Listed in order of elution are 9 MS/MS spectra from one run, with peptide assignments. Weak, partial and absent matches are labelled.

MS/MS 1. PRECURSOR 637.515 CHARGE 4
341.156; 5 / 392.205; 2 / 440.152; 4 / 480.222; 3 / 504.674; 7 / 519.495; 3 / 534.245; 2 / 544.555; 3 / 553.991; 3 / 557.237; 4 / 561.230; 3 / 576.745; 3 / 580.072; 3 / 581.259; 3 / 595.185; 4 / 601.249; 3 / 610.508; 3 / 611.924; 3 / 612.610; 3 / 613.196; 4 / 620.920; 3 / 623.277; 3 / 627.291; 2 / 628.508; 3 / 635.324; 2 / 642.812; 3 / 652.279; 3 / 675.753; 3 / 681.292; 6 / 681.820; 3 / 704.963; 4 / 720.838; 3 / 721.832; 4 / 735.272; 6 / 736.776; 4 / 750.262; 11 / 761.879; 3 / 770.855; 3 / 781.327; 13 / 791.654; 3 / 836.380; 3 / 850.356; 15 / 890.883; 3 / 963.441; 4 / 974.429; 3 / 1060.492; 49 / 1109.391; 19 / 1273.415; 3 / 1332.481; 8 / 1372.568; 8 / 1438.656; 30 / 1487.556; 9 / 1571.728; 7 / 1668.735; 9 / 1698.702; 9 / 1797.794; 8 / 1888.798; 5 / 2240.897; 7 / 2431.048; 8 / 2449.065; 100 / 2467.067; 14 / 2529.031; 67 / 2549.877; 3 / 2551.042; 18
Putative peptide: RDS(+79.97)SSHEETPGSHPLYGHGEC(+57.02)K
Posterior probability: 0.85
Not ruled out: RDSS(+79.97)SHEETPGSHPLYGHGEC(+57.02)K - 0.10
The fragments leave the site open.
Theoretical neutral mass: 2546.0282 Da | Protein's organism: Homo sapiens | Precursor neutral mass: 2546.031 Da
Ions assigned, assuming the first: 850.356 y7 | 963.441 y8 +L | 1060.492 y9 +P | 1438.656 y13 | 480.222 y13 3+ | 1668.735 y15 +ET | 1797.794 y16 +E | 613.196 b5 | 750.262 b6 +H | 440.152 b7 2+ +E | 504.674 b8 2+ +E | 1109.391 b9 +T | 675.753 b12 2+ +PGS | 1487.556 b13 +H | 620.920 b16 3+ +PLY | 2240.897 b20 | 890.883 y16-NH3 2+ | 341.156 b3-H3PO4 | 595.185 b5-H2O | 652.279 b6-H3PO4 | 781.327 b7-H3PO4 | 1332.481 b12-H2O | 735.272 b13-H2O 2+

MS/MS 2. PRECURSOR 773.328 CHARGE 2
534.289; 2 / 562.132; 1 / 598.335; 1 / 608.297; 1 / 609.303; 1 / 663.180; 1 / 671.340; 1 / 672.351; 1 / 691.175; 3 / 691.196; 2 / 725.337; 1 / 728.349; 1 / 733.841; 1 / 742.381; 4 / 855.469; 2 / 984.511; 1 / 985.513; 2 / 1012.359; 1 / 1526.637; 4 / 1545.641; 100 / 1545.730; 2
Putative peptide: SY(+79.97)C(+57.02)AEIAHNVSSK
Posterior probability: 0.75
Not ruled out: S(+79.97)YC(+57.02)AEIAHNVSSK - 0.15
The fragments leave the site open.
Protein's organism: Homo sapiens | Precursor neutral mass: 1544.641 Da
Ions assigned, assuming the first: 534.289 y5 | 671.340 y6 +H | 742.381 y7 +A | 855.469 y8 +I | 984.511 y9 +E | 608.297 y11 2+ +C(+57.02)A | 562.132 b4 | 691.175 b5 +E | 1012.359 b8 +IAH | 663.180 a5 | 1545.641 p

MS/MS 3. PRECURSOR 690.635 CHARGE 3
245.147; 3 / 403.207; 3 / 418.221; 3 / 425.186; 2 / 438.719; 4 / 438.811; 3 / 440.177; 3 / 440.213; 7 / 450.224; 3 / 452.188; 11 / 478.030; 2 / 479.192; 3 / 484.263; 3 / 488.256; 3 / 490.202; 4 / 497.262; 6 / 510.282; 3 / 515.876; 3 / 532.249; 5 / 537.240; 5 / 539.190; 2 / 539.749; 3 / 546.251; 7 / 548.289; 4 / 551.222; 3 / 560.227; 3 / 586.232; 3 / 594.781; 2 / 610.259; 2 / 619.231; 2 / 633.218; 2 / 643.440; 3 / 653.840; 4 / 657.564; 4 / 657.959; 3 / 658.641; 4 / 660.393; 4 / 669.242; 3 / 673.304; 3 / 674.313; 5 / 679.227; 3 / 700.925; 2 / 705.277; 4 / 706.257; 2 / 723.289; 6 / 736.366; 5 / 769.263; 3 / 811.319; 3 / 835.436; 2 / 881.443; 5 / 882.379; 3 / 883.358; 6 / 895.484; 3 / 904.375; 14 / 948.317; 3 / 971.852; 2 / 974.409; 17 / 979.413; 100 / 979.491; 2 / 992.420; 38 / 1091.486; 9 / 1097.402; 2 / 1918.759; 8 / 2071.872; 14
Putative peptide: RSS(+79.97)QPSPTAVPASDS(+79.97)PPTK
Posterior probability: 0.30
Not ruled out: RS(+79.97)SQPSPTAVPASDS(+79.97)PPTK - 0.25; RSS(+79.97)QPSPTAVPASDSPPT(+79.97)K - 0.05; RSSQPS(+79.97)PTAVPASDS(+79.97)PPTK - 0.05; anything else - 0.35
The fragments leave the site open.
Precursor neutral mass: 2068.883 Da
Ions assigned, assuming the first: 811.319 y7 | 979.413 y9 +PA | 490.202 y9 2+ | 539.749 y10 2+ +V | 674.313 y13 2+ +PTA | 539.190 b4 | 723.289 b6 +PS | 992.420 b9 +PTA | 1091.486 b10 +V | 546.251 b10 2+ | 594.781 b11 2+ +P | 881.443 y9-H3PO4 | 619.231 b5-NH3 | 705.277 b6-H2O | 706.257 b6-NH3 | 452.188 b8-H2O 2+ | 974.409 b9-H2O | 497.262 b10-H3PO4 2+ | 537.240 b10-H2O 2+

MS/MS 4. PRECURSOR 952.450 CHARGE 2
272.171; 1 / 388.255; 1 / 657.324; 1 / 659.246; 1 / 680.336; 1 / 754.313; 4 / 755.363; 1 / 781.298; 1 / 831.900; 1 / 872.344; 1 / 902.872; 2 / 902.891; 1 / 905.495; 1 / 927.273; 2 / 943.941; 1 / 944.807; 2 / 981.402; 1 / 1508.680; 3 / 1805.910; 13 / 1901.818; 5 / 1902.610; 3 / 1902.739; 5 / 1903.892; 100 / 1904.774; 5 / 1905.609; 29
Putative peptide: RSSIT(+79.97)EPEGPNGPNIQK
Posterior probability: 0.20
Not ruled out: RSS(+79.97)ITEPEGPNGPNIQK - 0.20; RS(+79.97)SITEPEGPNGPNIQK - 0.15; anything else - 0.45
The fragments leave the site open.
Precursor neutral mass: 1902.885 Da
Ions assigned, assuming the first: 388.255 y3 +IQK | 754.313 b6 | 943.941 p-NH3 2+ | 1903.892 p

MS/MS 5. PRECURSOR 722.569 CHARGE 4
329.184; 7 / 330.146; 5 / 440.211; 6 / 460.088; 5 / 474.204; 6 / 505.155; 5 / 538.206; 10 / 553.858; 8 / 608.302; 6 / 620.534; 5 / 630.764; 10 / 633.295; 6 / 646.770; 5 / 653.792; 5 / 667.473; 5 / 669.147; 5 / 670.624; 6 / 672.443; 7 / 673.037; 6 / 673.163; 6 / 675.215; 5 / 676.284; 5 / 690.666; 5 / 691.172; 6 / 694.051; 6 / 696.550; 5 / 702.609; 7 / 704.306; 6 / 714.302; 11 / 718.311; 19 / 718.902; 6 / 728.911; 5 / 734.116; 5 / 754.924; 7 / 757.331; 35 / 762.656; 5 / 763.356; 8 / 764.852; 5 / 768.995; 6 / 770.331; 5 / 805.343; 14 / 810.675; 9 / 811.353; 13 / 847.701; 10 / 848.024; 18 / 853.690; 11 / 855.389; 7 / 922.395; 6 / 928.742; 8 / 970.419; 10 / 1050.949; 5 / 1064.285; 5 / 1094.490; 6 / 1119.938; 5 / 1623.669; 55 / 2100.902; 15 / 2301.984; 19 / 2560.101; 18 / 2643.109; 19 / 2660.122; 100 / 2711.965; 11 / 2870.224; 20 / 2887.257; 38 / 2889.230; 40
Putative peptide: NLTEQNSYSNIPHEGKHT(+79.97)PLY(+79.97)ER
Posterior probability: 0.90
Theoretical neutral mass: 2886.2375 Da | Precursor neutral mass: 2886.247 Da
Ions assigned: 757.331 y5 | 538.206 y7 2+ +HT(+79.97) | 630.764 y9 2+ +GK | 1623.669 y12 +PHE | 2100.902 y16 | 1050.949 y16 2+ | 2301.984 y18 +NS | 810.675 y19 3+ +Q | 853.690 y20 3+ +E | 2660.122 y21 +T | 329.184 b3 +NLT | 763.356 y12-H3PO4 2+ | 2643.109 y21-NH3 | 440.211 b4-H2O | 770.331 b7-NH3 | 718.311 p-NH3 4+ | 2887.257 p

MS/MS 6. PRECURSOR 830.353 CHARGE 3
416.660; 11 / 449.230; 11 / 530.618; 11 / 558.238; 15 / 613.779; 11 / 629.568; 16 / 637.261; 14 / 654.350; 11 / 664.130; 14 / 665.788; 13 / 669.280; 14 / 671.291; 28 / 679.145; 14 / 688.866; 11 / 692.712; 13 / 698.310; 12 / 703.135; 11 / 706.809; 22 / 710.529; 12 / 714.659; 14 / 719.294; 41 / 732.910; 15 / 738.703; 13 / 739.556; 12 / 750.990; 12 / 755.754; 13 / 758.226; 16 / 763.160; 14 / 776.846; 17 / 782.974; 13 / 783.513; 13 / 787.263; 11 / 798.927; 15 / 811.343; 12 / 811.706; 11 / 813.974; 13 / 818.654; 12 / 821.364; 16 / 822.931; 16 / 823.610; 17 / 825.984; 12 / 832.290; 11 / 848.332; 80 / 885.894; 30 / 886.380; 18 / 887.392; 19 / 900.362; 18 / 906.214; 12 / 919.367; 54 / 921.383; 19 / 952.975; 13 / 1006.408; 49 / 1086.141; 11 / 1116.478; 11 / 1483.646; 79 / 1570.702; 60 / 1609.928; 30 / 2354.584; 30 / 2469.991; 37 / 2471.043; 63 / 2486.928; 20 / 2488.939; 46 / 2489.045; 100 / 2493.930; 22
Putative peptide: TATC(+57.02)HSSSSPPIDAASAEPY(+79.97)GFR
Posterior probability: 0.90
Theoretical neutral mass: 2488.0366 Da | Protein's organism: Homo sapiens | Precursor neutral mass: 2488.037 Da
Ions assigned: 719.294 y5 | 848.332 y6 +E | 1006.408 y8 +SA | 416.660 b8 2+ | 919.367 b9 +S | 613.779 b12 2+ +PPI | 671.291 b13 2+ +D | 706.809 b14 2+ +A | 1483.646 b15 +A | 1570.702 b16 +S | 821.364 b17 2+ +A | 885.894 b18 2+ +E | 776.846 b16-H2O 2+ | 2489.045 p

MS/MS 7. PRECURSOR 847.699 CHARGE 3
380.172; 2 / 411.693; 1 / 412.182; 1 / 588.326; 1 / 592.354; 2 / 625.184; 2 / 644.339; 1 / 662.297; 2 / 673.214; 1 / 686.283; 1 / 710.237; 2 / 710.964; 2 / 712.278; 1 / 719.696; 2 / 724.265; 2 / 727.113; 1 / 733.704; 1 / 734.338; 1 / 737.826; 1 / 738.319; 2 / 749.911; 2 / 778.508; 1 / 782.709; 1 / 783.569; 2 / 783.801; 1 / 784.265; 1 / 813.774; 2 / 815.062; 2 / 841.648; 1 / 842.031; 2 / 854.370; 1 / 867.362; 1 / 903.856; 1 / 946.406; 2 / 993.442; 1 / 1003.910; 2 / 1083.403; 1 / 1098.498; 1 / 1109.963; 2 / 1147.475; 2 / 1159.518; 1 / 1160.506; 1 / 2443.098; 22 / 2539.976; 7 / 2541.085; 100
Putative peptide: RVIS(+79.97)DSESDIGGS(+79.97)DVEFKPDTK
Posterior probability: 0.25
Not ruled out: RVIS(+79.97)DSES(+79.97)DIGGSDVEFKPDTK - 0.15; RVISDS(+79.97)ESDIGGS(+79.97)DVEFKPDTK - 0.10; RVISDS(+79.97)ES(+79.97)DIGGSDVEFKPDTK - 0.05; anything else - 0.45
The fragments leave the site open.
Precursor neutral mass: 2540.075 Da
Ions assigned, assuming the first: 588.326 y5 | 738.319 b6 | 867.362 b7 +E | 903.856 b16 2+ | 1147.475 b20 2+ | 1098.498 b20-H3PO4 2+ | 842.031 p-NH3 3+ | 2541.085 p

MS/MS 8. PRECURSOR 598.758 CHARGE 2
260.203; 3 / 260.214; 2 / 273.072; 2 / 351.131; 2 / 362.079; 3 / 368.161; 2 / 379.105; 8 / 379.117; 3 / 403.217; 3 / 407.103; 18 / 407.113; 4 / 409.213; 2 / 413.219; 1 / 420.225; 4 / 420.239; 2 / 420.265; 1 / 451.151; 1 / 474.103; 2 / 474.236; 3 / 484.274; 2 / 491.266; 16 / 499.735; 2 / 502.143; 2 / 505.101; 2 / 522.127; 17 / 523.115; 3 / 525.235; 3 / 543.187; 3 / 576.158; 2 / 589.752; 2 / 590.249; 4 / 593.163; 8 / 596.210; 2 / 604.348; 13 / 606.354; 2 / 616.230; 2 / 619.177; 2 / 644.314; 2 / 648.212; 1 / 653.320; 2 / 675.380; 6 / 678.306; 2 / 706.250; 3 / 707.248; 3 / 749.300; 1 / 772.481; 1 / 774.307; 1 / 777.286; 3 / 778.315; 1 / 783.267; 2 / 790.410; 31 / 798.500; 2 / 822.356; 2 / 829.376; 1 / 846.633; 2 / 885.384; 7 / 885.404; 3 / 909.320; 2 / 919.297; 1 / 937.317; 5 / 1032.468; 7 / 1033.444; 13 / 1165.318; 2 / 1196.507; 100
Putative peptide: YY(+79.97)DAIAC(+57.02)LK
Posterior probability: 0.75
Not ruled out: Y(+79.97)YDAIAC(+57.02)LK - 0.20
The fragments leave the site open.
Protein's organism: Homo sapiens | Precursor neutral mass: 1195.501 Da
Ions assigned, assuming the first: 420.225 y3 +C(+57.02)LK | 491.266 y4 +A | 604.348 y5 +I | 675.380 y6 +A | 790.410 y7 +D | 1033.444 y8 +Y(+79.97) | 407.103 b2 +YY(+79.97) | 522.127 b3 +D | 593.163 b4 +A | 706.250 b5 +I | 777.286 b6 +A | 937.317 b7 +C(+57.02) | 474.236 y4-NH3 | 919.297 b7-H2O | 379.105 a2 | 909.320 a7 | 589.752 p-H2O 2+ | 590.249 p-NH3 2+ | 1196.507 p | 543.187 internal Y(+79.97)DAI

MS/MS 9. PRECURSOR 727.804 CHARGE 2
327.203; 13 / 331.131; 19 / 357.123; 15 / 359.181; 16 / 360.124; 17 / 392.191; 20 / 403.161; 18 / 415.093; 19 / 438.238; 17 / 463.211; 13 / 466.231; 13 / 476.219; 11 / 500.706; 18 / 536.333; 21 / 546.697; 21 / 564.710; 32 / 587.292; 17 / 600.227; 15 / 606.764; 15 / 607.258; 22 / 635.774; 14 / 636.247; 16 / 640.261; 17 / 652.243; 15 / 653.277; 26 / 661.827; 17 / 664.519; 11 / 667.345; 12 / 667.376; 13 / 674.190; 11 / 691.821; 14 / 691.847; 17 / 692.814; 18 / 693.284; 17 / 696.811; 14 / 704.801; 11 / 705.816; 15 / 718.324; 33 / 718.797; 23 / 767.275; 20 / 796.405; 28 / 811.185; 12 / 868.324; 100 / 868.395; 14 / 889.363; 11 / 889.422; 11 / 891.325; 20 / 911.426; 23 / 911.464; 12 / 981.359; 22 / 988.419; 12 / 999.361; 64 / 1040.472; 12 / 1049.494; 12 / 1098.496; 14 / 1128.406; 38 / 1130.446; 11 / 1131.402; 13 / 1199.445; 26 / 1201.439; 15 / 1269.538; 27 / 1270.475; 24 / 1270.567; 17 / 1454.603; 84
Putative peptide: ALAAEMTDY(+79.97)FSR
Posterior probability: 0.99
Theoretical neutral mass: 1453.5949 Da | Protein's organism: Homo sapiens | Precursor neutral mass: 1453.593 Da
Ions assigned: 652.243 y4 | 767.275 y5 +D | 868.324 y6 +T | 999.361 y7 +M | 1128.406 y8 +E | 564.710 y8 2+ | 1199.445 y9 +A | 600.227 y9 2+ | 1270.475 y10 +A | 327.203 b4 | 587.292 b6 +EM | 392.191 y3-NH3 | 981.359 y7-H2O | 438.238 b5-H2O | 718.797 p-H2O 2+ | 1454.603 p | 403.161 internal AAEM

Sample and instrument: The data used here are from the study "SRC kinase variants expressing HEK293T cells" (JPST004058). This one is from Homo sapiens. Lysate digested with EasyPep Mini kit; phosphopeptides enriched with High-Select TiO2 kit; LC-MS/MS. Conditions of this sample: strain: HEK293T; material: cell lysate; extract: TiO2 phosphopeptide enrichment. The protein sample was treated with trypsin for digestion.